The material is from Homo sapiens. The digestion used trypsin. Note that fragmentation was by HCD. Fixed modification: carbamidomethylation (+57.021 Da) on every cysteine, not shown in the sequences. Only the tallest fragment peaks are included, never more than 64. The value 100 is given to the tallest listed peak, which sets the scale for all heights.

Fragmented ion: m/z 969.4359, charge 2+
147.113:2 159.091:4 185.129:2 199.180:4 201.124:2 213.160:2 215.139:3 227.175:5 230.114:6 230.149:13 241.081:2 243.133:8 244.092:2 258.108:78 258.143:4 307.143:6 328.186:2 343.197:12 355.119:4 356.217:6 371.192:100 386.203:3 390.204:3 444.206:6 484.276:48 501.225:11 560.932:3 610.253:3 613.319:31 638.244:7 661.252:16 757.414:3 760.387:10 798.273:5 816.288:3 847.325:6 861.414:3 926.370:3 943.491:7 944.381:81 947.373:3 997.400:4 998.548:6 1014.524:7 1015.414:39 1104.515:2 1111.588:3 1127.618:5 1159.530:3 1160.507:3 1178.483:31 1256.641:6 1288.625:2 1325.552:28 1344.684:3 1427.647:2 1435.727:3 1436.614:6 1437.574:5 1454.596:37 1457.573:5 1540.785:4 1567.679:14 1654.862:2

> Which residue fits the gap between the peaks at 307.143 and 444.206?
A residue mass of 137.059, that of histidine (H), matches the observed gap of 137.063.

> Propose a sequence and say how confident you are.
[Carbamyl]-DVLIEFYAPWCGHCK
Conf.: almost certain
Other possibilities: none found

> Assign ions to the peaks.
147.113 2 y1
159.091 4 immonium W
185.129 2 ?
199.180 4 LI-CO internal
201.124 2 ?
213.160 2 VL internal
215.139 3 IE-CO internal
227.175 5 LI internal
230.114 6 a2
230.149 13 ?
241.081 2 ?
243.133 8 IE internal
244.092 2 ?
258.108 78 b2
258.143 4 ?
307.143 6 y2
328.186 2 ?
343.197 12 a3
355.119 4 CGH internal
356.217 6 LIE internal
371.192 100 b3
386.203 3 ?
390.204 3 IEF internal
444.206 6 y3
484.276 48 b4
501.225 11 y4
560.932 3 ?
610.253 3 ?
613.319 31 b5
638.244 7 ?
661.252 16 y5
757.414 3 ?
760.387 10 b6
798.273 5 ?
816.288 3 ?
847.325 6 y6
861.414 3 ?
926.370 3 ?
943.491 7 ?
944.381 81 y7
947.373 3 ?
997.400 4 ?
998.548 6 ?
1014.524 7 ?
1015.414 39 y8
1104.515 2 ?
1111.588 3 ?
1127.618 5 ?
1159.530 3 ?
1160.507 3 ?
1178.483 31 y9
1256.641 6 ?
1288.625 2 ?
1325.552 28 y10
1344.684 3 ?
1427.647 2 ?
1435.727 3 ?
1436.614 6 ?
1437.574 5 y11-NH3
1454.596 37 y11
1457.573 5 ?
1540.785 4 ?
1567.679 14 y12
1654.862 2 ?

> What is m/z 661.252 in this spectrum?
m/z 661.252 corresponds to y5, i.e. the last 5 residues (CGHCK), charge 1+.